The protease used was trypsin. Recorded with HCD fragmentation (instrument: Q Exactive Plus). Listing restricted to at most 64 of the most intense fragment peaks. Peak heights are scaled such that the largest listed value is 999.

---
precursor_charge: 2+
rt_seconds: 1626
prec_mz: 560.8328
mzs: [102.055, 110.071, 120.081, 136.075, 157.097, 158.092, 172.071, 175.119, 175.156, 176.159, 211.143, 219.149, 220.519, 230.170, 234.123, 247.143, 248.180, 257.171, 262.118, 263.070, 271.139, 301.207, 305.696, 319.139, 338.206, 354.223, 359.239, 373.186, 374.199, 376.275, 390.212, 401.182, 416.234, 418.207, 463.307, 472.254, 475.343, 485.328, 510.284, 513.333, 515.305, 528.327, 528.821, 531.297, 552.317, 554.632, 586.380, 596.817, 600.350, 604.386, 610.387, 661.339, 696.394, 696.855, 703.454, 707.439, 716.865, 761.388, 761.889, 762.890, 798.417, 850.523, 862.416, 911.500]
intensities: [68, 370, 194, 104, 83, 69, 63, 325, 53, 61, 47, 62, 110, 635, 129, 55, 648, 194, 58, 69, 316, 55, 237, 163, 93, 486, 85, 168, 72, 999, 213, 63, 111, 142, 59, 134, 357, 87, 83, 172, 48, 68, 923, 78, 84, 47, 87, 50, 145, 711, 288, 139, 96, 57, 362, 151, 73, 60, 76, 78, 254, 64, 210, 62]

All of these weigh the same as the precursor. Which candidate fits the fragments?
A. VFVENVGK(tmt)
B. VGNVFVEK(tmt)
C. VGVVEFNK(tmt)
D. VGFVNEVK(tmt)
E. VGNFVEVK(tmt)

Answer: E
Matched b and y ions per candidate: 2 for A, 5 for B, 2 for C, 4 for D and 8 for E.

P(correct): 99%
Ion assignments: {"102.055": "imm. E", "120.081": "imm. F", "157.097": "b2", "230.170": "cleaved tag", "271.139": "b3", "319.139": "int GNF", "376.275": "y1", "390.212": "a4", "401.182": "b4-17", "418.207": "b4", "475.343": "y2", "552.317": "parent-17^2", "586.380": "y3-18", "604.386": "y3", "703.454": "y4", "850.523": "y5"}